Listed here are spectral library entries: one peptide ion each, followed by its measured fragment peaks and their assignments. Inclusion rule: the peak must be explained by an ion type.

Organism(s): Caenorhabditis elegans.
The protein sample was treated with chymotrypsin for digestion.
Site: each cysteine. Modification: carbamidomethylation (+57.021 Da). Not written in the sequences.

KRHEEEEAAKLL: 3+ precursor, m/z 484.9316
132.1021 = 198 = y1
211.6352 = 107 = b3(2+)
245.1864 = 301 = y2
268.1770 = 138 = b2-NH3
276.1568 = 124 = b4(2+)
285.2038 = 149 = b2
384.2616 = 119 = internal-AAKL
422.2632 = 135 = b3
551.3055 = 131 = b4
652.3534 = 109 = a5
662.3375 = 126 = b5-H2O
663.3242 = 110 = b5-NH3
680.3490 = 373 = b5
781.3949 = 179 = a6
791.3799 = 141 = b6-H2O
809.3917 = 446 = b6
910.4398 = 197 = a7
920.4249 = 124 = b7-H2O
938.4343 = 585 = b7
981.4755 = 197 = a8
991.4606 = 159 = b8-H2O
1009.4714 = 995 = b8
1052.5125 = 594 = a9
1062.4974 = 192 = b9-H2O
1080.5074 = 999 = b9
1208.6018 = 117 = b10
1303.6788 = 395 = b11-H2O
Probability correct: 99%

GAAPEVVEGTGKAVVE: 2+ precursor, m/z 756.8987
129.0658 = 297 = b2
148.0604 = 289 = y1
247.1289 = 503 = y2
298.1404 = 213 = internal-APE
326.1715 = 999 = internal-PEV
356.2294 = 125 = internal-GKAV
425.2400 = 254 = internal-PEVV
426.1993 = 185 = b5
525.2703 = 216 = b6
545.3292 = 115 = y5
554.2855 = 250 = internal-PEVVE
602.3510 = 133 = y6
624.3370 = 113 = b7
625.3320 = 329 = b14-NH3(2+)
742.4117 = 692 = y8-H2O
760.4225 = 416 = y8
871.4570 = 162 = y9-H2O
889.4647 = 516 = y9
970.5222 = 134 = y10-H2O
988.5345 = 438 = y10
1087.6014 = 217 = y11
1167.6042 = 299 = b13
1266.6755 = 232 = b14
1313.6932 = 144 = y13
Probability correct: 99%

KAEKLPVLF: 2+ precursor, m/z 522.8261
120.0809 = 350 = imm. F
166.0865 = 639 = y1
169.1338 = 578 = internal-PV-CO
183.1493 = 65 = internal-LP-CO
197.1288 = 443 = internal-PV
200.1397 = 74 = b2
211.1447 = 62 = internal-LP
240.1346 = 109 = internal-EK-H2O
258.1452 = 59 = internal-EK
279.1708 = 698 = y2
310.2130 = 284 = internal-LPV
311.1723 = 74 = b3-H2O
329.1826 = 212 = b3
353.2197 = 62 = internal-EKL-H2O
371.2296 = 105 = internal-EKL
438.3085 = 94 = internal-KLPV
440.2515 = 61 = b4-NH3
442.2667 = 324 = internal-AEKL
457.2783 = 256 = b4
475.2921 = 285 = y4
542.3674 = 126 = a5
552.3516 = 498 = b5-H2O
570.3624 = 619 = b5
639.4203 = 214 = a6
650.3891 = 133 = b6-NH3
667.4150 = 346 = b6
738.4888 = 942 = a7
748.4730 = 291 = b7-H2O
749.4587 = 109 = b7-NH3
766.4831 = 999 = b7
851.5736 = 863 = a8
861.5582 = 59 = b8-H2O
879.5674 = 352 = b8
916.5508 = 76 = y8
Probability correct: 99%

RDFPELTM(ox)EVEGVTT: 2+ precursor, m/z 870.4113
203.1027 = 343 = y2-H2O
221.1131 = 365 = y2
240.1347 = 169 = internal-GVT-H2O
258.1446 = 172 = internal-GVT
272.1358 = 194 = b2
378.1335 = 214 = internal-TM(ox)E
419.2044 = 254 = b3
421.2148 = 276 = b7-H2O(2+)
494.7330 = 403 = b8-H2O(2+)
568.2610 = 228 = b9(2+)
645.3003 = 456 = b5
730.3904 = 184 = a6
758.3859 = 707 = b6
841.4235 = 228 = b7-H2O
859.4315 = 560 = b7
1006.4684 = 370 = b8
1071.5129 = 451 = b9-CH4SO
1135.5106 = 999 = b9
1234.5837 = 248 = b10
1299.6199 = 329 = b11-CH4SO
1356.6464 = 565 = b12-CH4SO
1363.6292 = 378 = b11
1392.6552 = 172 = a12
1420.6443 = 664 = b12
1455.7101 = 207 = b13-CH4SO
1491.7137 = 416 = a13
1519.7040 = 185 = b13
Probability correct: 99%

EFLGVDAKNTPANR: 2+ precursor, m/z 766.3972
159.0766 = 56 = internal-DA-CO
169.0975 = 60 = internal-PA
171.1129 = 84 = internal-LG
175.1189 = 102 = y1
187.0718 = 88 = internal-DA
249.1237 = 787 = a2
259.1079 = 110 = b2-H2O
272.1233 = 64 = internal-GVD
272.1379 = 56 = y2-NH3
277.1187 = 511 = b2
283.1407 = 82 = internal-PAN
286.1399 = 99 = internal-VDA
315.1672 = 72 = internal-DAK
318.1813 = 72 = internal-FLG
343.1616 = 86 = internal-GVDA
372.1923 = 312 = b3-H2O
390.2031 = 98 = b3
429.2117 = 95 = b4-H2O
440.2241 = 108 = y4-NH3
447.2269 = 83 = b4
457.2522 = 455 = y4
493.7582 = 93 = y9(2+)
558.3005 = 304 = y5
571.8013 = 245 = y11(2+)
655.3167 = 80 = y6-NH3
672.3438 = 579 = y6
757.3928 = 88 = precursor-H2O(2+)
783.4077 = 62 = y7-NH3
800.4393 = 406 = y7
854.4503 = 69 = y8-NH3
871.4760 = 642 = y8
968.4927 = 69 = y9-H2O
969.4749 = 217 = y9-NH3
986.5031 = 972 = y9
1085.5724 = 218 = y10
1125.5630 = 120 = y11-NH3
1142.5923 = 999 = y11
1255.6763 = 667 = y12
Probability correct: 99%

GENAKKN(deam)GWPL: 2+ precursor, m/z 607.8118
132.1017 = 16 = y1
159.0763 = 97 = a2
159.0918 = 36 = imm. W
187.0714 = 76 = b2
200.1394 = 41 = internal-AK
229.1547 = 999 = y2
257.1973 = 18 = internal-KK
301.1144 = 94 = b3
314.1827 = 19 = internal-NAK
344.1572 = 60 = a4
359.1350 = 26 = internal-N(deam)GW
372.1517 = 84 = b4
482.2377 = 16 = b5-H2O
483.2201 = 29 = b5-NH3
487.2311 = 73 = internal-KN(deam)GW
500.2471 = 19 = b5
514.7846 = 22 = y9(2+)
542.2677 = 19 = b10(2+)
628.3428 = 31 = b6
715.3809 = 30 = y6
743.3683 = 36 = b7
843.4716 = 32 = y7
914.5112 = 21 = y8
958.4752 = 119 = a9
968.4620 = 63 = b9-H2O
986.4724 = 180 = b9
1028.5597 = 19 = y9
Probability correct: 99%